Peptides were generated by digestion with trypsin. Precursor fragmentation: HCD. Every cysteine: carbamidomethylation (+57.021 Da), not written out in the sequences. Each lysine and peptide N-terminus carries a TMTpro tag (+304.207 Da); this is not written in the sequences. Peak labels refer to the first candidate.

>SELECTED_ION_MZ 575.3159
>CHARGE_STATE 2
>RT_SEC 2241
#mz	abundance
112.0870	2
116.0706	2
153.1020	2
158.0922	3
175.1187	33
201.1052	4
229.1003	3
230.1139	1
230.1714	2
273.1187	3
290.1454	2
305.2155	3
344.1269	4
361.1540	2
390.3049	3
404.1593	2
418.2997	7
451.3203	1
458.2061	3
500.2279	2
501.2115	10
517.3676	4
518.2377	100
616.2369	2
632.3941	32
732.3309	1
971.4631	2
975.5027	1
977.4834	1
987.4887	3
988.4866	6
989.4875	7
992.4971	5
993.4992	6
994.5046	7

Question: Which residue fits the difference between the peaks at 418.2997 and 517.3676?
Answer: The difference is 99.0679, which corresponds to valine (V), residue mass 99.0684.

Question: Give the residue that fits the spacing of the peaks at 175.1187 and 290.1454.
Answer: Gap of 115.0267 observed, consistent with residue mass 115.0269 for aspartate (D).

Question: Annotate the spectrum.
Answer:
- 518.2377: y4+
- 175.1187: y1+
- 632.3941: b3+
- 501.2115: y4-NH3+
- 418.2997: b1+
- 344.1269: internal DPM
- 517.3676: b2+
- 201.1052: internal PM-CO
- 390.3049: a1+
- 273.1187: y2-NH3+
- 158.0922: y1-NH3+
- 229.1003: internal PM
- 305.2155: cleaved tag
- 404.1593: y3-NH3+
- 112.0870: Imm-R-NH3
- 500.2279: y4-H2O+
- 290.1454: y2+
- 616.2369: y5-NH3+
- 975.5027: b6+
- 732.3309: y6+

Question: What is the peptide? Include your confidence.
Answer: LVDPMDR, confident